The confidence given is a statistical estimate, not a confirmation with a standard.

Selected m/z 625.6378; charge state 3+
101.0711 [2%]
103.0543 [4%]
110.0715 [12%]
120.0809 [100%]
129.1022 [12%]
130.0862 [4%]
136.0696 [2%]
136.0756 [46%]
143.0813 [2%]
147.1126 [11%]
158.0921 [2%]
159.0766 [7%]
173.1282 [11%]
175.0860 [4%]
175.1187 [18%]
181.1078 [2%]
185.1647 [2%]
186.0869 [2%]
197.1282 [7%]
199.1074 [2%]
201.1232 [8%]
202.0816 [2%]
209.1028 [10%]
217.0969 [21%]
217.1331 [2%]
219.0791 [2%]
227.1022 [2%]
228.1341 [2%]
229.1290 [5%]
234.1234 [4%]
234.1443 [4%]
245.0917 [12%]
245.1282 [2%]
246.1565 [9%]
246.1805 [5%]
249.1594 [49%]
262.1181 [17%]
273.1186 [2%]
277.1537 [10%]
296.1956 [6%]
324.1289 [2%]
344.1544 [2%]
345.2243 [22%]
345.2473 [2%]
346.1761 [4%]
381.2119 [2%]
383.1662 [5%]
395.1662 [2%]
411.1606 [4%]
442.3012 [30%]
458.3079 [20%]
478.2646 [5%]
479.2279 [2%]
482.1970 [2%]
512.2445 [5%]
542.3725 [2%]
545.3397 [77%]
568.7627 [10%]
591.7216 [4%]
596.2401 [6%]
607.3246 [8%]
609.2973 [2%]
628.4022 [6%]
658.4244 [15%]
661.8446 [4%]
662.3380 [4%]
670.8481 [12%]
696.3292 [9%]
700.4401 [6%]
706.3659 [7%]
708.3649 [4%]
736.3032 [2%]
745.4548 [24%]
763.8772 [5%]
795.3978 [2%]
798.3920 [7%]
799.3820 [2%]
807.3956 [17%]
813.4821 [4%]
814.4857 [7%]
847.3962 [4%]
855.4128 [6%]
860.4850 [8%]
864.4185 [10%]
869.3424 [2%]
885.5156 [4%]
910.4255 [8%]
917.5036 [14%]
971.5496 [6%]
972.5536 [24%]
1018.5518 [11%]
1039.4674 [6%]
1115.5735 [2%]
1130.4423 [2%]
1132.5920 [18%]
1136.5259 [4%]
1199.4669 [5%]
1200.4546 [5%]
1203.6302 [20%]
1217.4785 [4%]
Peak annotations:
imm(H) 110.07
imm(F) 120.08
y1-NH3 158.09
int. TG 159.08
int. SL-CO 173.13
y1 175.12
int. AH-CO 181.11
int. AN 186.09
int. SL 201.12
int. NS 202.08
int. AH 209.10
y2-NH3 229.13
a2 234.12
b2-NH3 245.09
y2 246.16
b2 262.12
int. NTG 273.12
int. N[+0.9840]AH 324.13
int. ANTG 344.15
y3 345.22
int. N[+0.9840]AHA 395.17
int. SN[+0.9840]AH 411.16
y4 458.31
y5 545.34
y6 658.42
y13-H2O^2+ 661.84
y13-NH3^2+ 662.34
y13^2+ 670.85
y14^2+ 706.37
y7 745.45
y15^2+ 763.88
y16-H2O^2+ 798.39
y16^2+ 807.40
y17-H2O^2+ 855.41
y8 860.49
y17^2+ 864.42
y9 917.50
y10 1018.55
y11-NH3 1115.57
b11 1130.44
y11 1132.59
b12-H2O 1199.47
b12-NH3 1200.45
y12 1203.63
b12 1217.48
Peptide: FNSN[+0.9840]AHANTGDSLSIVAR
How sure: 0.99
PTMs: deamidation on N4; Molecular formula: C78H123N25O29; Precursor error: -0.2 ppm; Backbone bonds with an ion: 17 of 17; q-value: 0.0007; Residues whose order the peaks leave open: none

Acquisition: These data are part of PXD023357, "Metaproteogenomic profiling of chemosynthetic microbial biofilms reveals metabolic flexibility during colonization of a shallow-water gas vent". Sample details: organism: microbial mat metagenome (Epsilon- and Gammaproteobacteria); material: filamentous microbial biofilm; setting: shallow-water marine gas vent, about 3 m depth; extract: total protein, Laemmli buffer and urea, in-gel trypsin digest; method: label-free nanoLC-MS/MS, C18, Q Exactive HF, data-dependent acquisition. Peptides were generated by digestion with trypsin.